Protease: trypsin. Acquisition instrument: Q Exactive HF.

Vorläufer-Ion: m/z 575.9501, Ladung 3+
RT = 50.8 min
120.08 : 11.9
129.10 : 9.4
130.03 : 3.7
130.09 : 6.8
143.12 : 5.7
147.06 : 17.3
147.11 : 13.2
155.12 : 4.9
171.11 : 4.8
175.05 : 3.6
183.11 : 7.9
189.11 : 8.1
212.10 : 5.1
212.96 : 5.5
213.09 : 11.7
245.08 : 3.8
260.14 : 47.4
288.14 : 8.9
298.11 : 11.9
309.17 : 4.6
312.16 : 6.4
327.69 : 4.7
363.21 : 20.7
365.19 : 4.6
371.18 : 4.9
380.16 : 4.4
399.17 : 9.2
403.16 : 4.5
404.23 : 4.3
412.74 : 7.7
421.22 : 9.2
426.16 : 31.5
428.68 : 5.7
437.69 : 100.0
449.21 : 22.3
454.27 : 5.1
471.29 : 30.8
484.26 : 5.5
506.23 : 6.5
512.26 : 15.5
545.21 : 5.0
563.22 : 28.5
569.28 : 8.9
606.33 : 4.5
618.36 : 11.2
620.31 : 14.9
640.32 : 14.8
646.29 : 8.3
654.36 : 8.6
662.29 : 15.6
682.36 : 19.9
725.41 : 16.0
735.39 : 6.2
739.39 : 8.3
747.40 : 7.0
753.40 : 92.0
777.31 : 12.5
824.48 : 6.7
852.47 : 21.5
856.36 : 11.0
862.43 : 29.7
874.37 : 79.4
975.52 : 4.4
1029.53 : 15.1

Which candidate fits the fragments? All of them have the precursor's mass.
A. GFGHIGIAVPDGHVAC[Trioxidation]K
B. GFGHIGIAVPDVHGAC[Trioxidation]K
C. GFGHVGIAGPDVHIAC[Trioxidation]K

B fits best. Matched b and y ion counts: 12 for A, 14 for B and 4 for C.

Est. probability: 0.90
What each peak is: 147.11 [y1], 298.11 [y2], 426.16 [y4], 563.22 [y5], 662.29 [y6], 777.31 [y7], 874.37 [y8], 437.69 [y8^2], 399.17 [b4], 512.26 [b5], 569.28 [b6], 682.36 [b7], 753.40 [b8], 852.47 [b9], 129.10 [y1-18], 130.09 [y1-17], 380.16 [y7-18^2], 856.36 [y8-18], 428.68 [y8-18^2], 735.39 [b8-18], 371.18 [a4], 484.26 [a5], 725.41 [a8], 824.48 [a9], 143.12 [int. IG-28], 171.11 [int. IG], 213.09 [int. PD], 312.16 [int. VPD], 365.19 [int. GHIG], 449.21 [int. PDVH], 506.23 [int. PDVHG], 120.08 [Imm-F]